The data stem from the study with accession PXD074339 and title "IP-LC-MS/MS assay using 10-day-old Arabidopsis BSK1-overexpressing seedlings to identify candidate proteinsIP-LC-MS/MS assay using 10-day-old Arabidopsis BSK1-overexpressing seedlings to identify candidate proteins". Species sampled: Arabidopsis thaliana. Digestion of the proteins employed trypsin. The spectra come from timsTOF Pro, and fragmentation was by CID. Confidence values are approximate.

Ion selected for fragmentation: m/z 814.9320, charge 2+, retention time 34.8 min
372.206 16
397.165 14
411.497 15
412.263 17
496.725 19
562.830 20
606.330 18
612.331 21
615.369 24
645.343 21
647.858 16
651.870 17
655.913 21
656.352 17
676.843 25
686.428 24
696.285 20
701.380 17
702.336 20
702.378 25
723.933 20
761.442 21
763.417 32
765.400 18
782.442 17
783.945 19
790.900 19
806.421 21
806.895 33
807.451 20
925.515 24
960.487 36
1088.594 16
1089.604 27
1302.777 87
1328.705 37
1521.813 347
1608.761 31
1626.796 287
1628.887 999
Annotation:
m/z 615.369: y5
m/z 960.487: y8 +NC(cam)A
m/z 701.380: y12^2+
m/z 412.263: b4
m/z 806.421: precursor-NH3^2+
Candidate sequences:
  (cam)-GLIAEKNC(cam)APIMVR: 30%